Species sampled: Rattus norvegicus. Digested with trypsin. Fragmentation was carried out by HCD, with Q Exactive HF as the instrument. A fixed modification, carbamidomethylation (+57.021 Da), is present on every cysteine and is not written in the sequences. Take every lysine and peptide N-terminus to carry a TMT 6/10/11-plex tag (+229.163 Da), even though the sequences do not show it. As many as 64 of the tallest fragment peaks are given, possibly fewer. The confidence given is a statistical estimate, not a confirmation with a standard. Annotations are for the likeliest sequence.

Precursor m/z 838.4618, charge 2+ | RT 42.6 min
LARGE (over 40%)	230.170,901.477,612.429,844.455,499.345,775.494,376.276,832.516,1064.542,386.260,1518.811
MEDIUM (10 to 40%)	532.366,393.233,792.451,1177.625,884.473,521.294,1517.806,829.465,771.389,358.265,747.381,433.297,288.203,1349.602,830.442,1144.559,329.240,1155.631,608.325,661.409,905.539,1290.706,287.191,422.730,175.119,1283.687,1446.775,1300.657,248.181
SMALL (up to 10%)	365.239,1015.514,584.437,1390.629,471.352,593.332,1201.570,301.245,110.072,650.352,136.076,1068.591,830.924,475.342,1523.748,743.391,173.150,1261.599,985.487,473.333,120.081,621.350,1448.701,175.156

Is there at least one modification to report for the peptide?
The answer is no.

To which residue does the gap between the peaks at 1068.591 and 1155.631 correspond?
The difference is 87.040, which corresponds to serine (S), residue mass 87.032.

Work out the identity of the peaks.
mz,ion
136.076,immonium Y
230.170,intact tag
358.265,y1-H2O
365.239,a1
376.276,y1
393.233,b1
475.342,y2
521.294,b2
532.366,y3
608.325,b3
661.409,y4
743.391,a4
771.389,b4
792.451,y5
884.473,b5
905.539,y6
1015.514,b6
1068.591,y7
1144.559,b7
1155.631,y8
1201.570,b8
1283.687,y9
1300.657,b9

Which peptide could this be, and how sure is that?
YQSYIMEGVK
Estimated probability: 99%
Apparently also in the isolation window: GVLLYGPPGCGK, charge 2, m/z 838.49; its peaks: b2 386.260, y2 433.297, b3 499.345, y3 593.332, b4 612.429, y4 650.352, b5 775.494, b6 832.516, y6 844.455, y7 901.477, y8 1064.542, y9 1177.625, y10 1290.706